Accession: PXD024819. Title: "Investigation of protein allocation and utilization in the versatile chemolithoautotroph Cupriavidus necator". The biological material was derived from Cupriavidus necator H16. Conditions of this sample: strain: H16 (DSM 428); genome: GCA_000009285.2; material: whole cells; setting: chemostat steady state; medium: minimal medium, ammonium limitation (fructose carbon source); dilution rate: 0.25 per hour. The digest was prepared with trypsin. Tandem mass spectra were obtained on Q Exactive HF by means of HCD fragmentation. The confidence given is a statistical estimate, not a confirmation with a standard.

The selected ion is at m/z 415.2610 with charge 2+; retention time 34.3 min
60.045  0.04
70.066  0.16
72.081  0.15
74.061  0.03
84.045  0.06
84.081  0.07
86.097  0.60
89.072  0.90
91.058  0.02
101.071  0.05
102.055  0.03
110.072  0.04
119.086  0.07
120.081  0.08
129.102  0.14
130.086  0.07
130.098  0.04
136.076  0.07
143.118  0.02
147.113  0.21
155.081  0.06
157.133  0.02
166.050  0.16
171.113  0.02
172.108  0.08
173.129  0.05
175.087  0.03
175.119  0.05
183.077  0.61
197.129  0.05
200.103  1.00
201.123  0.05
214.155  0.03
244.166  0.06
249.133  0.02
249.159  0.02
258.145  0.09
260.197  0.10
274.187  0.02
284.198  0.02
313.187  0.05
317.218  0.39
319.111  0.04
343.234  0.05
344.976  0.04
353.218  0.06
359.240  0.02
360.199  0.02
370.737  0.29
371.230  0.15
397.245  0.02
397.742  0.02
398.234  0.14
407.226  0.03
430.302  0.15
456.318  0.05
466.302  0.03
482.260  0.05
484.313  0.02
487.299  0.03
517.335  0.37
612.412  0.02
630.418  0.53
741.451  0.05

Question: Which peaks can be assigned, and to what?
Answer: 147.113 = y(1) +K | 260.197 = y(2) +L | 317.218 = y(3) +G | 430.302 = y(4) +I | 517.335 = y(5) +S | 630.418 = y(6) +L | 200.103 = b(2) +AQ | 313.187 = b(3) +L | 129.102 = y(1)-H2O | 130.086 = y(1)-NH3 | 612.412 = y(6)-H2O | 741.451 = y(7)-NH3 | 370.737 = y(7)-H2O²⁺ | 371.230 = y(7)-NH3²⁺ | 183.077 = b(2)-NH3 | 172.108 = a(2) | 143.118 = internal IG-CO | 171.113 = internal IG | 173.129 = internal LS-CO | 201.123 = internal LS | 258.145 = internal SIG | 284.198 = internal IGL | 60.045 = imm S | 84.045 = imm Q-NH3 | 84.081 = imm K-NH3 | 86.097 = imm L/I | 101.071 = imm Q

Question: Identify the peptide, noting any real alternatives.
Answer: AQLSIGLK
Confidence in the match: 99%

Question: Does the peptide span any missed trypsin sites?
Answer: Missed cleavages: none.